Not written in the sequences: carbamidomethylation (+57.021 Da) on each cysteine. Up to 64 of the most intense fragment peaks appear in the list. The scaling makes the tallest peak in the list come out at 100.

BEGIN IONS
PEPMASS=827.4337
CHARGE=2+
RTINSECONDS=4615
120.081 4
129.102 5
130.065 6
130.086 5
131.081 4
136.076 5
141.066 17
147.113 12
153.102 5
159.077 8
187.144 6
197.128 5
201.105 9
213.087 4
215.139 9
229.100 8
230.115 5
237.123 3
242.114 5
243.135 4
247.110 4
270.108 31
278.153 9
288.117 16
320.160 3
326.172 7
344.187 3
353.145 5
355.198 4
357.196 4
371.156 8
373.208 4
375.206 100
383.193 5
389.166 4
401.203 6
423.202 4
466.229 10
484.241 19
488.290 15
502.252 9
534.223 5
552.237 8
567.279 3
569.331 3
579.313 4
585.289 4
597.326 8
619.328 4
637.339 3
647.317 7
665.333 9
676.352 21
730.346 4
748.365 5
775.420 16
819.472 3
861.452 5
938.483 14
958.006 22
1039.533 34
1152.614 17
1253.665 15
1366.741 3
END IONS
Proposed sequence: GTELTITYVGMIPMK (0.99)
PTMs: none | Molecular formula: C74H124N16O22S2 | Theoretical neutral mass: 1652.8518 Da | Backbone bonds with an ion: 13 of 14
Identified fragments: {"129.10": "y1-H2O", "130.09": "y1-NH3", "131.08": "a2", "136.08": "imm Y", "141.07": "b2-H2O", "147.11": "y1", "159.08": "b2", "187.14": "int(LT-CO)", "197.13": "int(LT-H2O)", "201.11": "int(PM-CO)", "215.14": "int(LT)", "229.10": "int(PM)", "243.14": "int(EL)", "270.11": "b3-H2O", "278.15": "y2", "288.12": "b3", "320.16": "int(YVG)", "357.20": "y3-H2O", "373.21": "a4", "375.21": "y3", "383.19": "b4-H2O", "401.20": "b4", "484.24": "b5-H2O", "488.29": "y4", "502.25": "b5", "597.33": "b6-H2O", "619.33": "y5", "676.35": "y6", "775.42": "y7", "938.48": "y8", "1039.53": "y9", "1152.61": "y10", "1253.67": "y11", "1366.74": "y12"}

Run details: Sample from Segatella baroniae B14. Conditions of this sample: strain: B14; material: cells; medium: M2-B. Proteolysis: trypsin. Data were collected with HCD fragmentation on Q Exactive HF.